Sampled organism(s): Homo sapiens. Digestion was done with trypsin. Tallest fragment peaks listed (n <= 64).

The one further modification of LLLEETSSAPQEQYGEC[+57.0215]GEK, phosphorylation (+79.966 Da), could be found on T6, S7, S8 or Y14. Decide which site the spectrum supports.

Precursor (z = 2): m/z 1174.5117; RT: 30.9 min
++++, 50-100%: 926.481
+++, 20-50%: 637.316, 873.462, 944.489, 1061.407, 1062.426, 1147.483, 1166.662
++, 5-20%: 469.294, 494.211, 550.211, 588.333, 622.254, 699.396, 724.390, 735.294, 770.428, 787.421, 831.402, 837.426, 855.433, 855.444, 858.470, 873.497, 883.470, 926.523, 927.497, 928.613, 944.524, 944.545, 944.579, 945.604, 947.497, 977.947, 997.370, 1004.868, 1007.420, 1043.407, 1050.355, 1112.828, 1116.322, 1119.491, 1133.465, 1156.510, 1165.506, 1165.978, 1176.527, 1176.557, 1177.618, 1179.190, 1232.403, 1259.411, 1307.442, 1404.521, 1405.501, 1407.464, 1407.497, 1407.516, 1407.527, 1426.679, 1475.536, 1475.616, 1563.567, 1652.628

A fit to b8 at 873.462, b9 at 944.489 and y12 at 1475.536 is obtained with Y14 and not with S8. The assignment to Y14 agrees with b8 at 873.462, b9 at 944.489 and y12 at 1475.536, while the assignment to S7 does not. Checked against b8 at 873.462, b9 at 944.489 and y12 at 1475.536: Y14 fits, no fit for T6. The modification lies on Y14, hence LLLEETSSAPQEQY[+79.9663]GEC[+57.0215]GEK.

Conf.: 99%
Fragment matches: 469.294 is b4, 622.254 is y5, 699.396 is b6, 855.444 is b8-H2O, 873.462 is b8, 926.481 is b9-H2O, 944.489 is b9, 1004.868 is y17(2+), 1050.355 is y8, 1061.407 is y18(2+), 1165.506 is precursor-H2O(2+), 1165.978 is precursor-NH3(2+), 1307.442 is y10, 1404.521 is y11, 1426.679 is b13, 1475.536 is y12